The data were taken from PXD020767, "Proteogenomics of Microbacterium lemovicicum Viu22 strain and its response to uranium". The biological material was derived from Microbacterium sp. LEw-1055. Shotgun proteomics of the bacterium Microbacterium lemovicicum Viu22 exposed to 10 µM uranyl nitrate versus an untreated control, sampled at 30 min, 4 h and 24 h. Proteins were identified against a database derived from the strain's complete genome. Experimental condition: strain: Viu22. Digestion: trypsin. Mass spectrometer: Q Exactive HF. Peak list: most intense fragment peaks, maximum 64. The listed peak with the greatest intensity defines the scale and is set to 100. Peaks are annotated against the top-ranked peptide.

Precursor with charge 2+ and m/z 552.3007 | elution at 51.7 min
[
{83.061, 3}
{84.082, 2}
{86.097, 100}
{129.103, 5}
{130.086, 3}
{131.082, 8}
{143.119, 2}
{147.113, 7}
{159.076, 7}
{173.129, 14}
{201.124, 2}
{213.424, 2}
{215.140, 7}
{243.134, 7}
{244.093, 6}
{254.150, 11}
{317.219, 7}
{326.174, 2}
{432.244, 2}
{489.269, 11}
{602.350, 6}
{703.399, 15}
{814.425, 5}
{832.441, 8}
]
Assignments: 147.113 is y1, 317.219 is y3, 432.244 is y4, 489.269 is y5, 602.350 is y6, 703.399 is y7, 832.441 is y8, 159.076 is b2, 129.103 is y1-H2O, 130.086 is y1-NH3, 814.425 is y8-H2O, 254.150 is b3-H2O, 131.082 is a2, 173.129 is SI-CO internal, 201.124 is SI internal, 215.140 is TL internal, 243.134 is IE internal, 244.093 is GDA internal, 84.082 is imm(K-NH3), 86.097 is imm(L/I)
Candidates:
  ASIETLGDAVK [very high]
Modifications: none
Calculated mass: 1102.5870 Da
Mass error: -0.1 ppm
Cleavages seen: 8 of 10
Observed mass: 1102.587 Da